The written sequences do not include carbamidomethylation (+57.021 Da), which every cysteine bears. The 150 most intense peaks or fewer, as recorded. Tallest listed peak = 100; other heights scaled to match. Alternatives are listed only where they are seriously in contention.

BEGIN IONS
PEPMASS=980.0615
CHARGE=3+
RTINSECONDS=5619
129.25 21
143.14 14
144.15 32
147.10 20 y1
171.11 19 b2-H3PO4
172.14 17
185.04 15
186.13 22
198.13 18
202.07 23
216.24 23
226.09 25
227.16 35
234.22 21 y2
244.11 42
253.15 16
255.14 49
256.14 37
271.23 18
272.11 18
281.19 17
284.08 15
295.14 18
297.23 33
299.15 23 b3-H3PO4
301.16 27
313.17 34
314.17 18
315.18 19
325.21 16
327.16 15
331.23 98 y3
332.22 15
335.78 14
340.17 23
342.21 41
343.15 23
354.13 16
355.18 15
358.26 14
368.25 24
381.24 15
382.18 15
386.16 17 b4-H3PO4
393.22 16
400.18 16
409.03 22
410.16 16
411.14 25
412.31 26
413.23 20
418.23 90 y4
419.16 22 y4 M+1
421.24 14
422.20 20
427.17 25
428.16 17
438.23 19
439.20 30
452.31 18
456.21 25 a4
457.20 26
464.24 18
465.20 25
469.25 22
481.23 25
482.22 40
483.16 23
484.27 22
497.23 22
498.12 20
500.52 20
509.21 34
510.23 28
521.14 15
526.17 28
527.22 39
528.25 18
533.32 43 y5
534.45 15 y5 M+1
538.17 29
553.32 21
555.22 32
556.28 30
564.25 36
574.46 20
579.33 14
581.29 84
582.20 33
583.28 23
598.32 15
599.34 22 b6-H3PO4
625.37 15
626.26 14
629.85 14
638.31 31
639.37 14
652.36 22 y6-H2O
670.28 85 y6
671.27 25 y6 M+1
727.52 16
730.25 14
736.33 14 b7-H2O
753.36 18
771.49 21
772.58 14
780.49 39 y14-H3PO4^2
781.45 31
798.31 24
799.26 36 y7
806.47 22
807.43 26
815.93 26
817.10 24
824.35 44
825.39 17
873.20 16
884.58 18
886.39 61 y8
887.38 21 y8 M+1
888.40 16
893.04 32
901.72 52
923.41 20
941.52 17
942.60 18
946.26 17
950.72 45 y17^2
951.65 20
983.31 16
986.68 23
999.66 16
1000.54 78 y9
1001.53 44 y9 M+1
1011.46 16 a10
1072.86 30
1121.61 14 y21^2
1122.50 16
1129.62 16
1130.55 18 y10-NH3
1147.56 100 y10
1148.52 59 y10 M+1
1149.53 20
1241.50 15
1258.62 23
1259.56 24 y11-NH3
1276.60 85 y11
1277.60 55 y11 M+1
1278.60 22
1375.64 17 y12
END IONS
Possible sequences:
1) TS[+79.9663]QSNVGDAVGNADS[+79.9663]VEFNSEHDSPSK, 60%
2) TSQS[+79.9663]NVGDAVGNADS[+79.9663]VEFNSEHDSPSK, 25%
3) T[+79.9663]SQSNVGDAVGNADS[+79.9663]VEFNSEHDSPSK, 10%
The fragments leave the site open.
Protein: Myo-inositol transporter 1 (ITR1, P30605) | Location: 12-38 | Protein's organism: Saccharomyces cerevisiae | Observed mass: 2937.163 Da

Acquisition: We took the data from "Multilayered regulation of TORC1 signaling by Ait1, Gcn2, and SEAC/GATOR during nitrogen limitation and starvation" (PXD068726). Material from Saccharomyces cerevisiae was analysed. The enzyme used for digestion was trypsin. Tandem mass spectra were obtained on Orbitrap Fusion Lumos. Expect fragment mass errors of up to 0.5 m/z.